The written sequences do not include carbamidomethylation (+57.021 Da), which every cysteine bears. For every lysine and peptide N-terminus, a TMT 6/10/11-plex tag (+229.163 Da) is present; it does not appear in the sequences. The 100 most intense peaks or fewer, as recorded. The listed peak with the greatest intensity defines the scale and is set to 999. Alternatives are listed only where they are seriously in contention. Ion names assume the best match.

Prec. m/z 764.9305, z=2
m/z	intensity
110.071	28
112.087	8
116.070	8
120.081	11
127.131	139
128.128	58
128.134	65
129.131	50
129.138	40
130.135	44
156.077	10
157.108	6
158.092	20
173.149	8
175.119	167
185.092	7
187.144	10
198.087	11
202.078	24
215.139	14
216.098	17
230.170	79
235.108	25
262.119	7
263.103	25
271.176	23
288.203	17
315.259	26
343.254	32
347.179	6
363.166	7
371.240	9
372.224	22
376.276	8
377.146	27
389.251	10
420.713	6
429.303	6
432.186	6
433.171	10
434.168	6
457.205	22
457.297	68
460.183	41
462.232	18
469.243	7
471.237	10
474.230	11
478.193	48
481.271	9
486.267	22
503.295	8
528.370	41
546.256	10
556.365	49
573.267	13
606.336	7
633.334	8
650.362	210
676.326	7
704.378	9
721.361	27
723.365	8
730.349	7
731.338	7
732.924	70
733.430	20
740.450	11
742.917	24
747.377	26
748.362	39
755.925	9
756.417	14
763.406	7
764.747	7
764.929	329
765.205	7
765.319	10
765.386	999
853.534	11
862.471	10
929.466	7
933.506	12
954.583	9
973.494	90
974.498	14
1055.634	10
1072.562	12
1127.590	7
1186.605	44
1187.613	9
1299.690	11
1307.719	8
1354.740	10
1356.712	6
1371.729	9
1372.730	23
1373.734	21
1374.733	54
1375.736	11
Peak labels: y_1 at 175.119, y_4 at 474.230, y_6 at 676.326, y_9 at 973.494, y_10 at 1072.562, y_11 at 1186.605, b_1 at 343.254, b_2 at 457.297, b_3 at 556.365, b_5 at 740.450, b_6 at 853.534, b_7 at 954.583, b_8 at 1055.634, b_11 at 1354.740, y_1-H2O at 157.108, y_1-NH3 at 158.092, y_4-NH3 at 457.205, a_1 at 315.259, a_2 at 429.303, a_3 at 528.370, prec-H2O++ at 755.925, prec-NH3++ at 756.417, prec++ at 764.929, Imm-R-NH3 at 112.087, tag ion at 230.170, reporter at 127.131, reporter at 128.128, reporter at 128.134, reporter at 129.131, reporter at 129.138, reporter at 130.135, y_9 13C at 974.498, y_11 13C at 1187.613
Possible peptides:
1. INVPSITTPSDR, probability 0.99
Modified residues: only the fixed ones
Intensity explained: 41%
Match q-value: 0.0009
Cleavage: one end was not made by the enzyme
Residues whose order the peaks leave open: P4-S5, P9-D11

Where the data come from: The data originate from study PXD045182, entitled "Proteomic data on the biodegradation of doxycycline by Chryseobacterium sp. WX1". Sample: Chryseobacterium sp. P567. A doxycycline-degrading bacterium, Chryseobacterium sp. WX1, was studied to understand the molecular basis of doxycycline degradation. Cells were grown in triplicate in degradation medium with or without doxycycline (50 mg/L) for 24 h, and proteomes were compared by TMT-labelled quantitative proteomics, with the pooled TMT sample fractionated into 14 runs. The protease here was trypsin. Instrument: Orbitrap Exploris 480, HCD.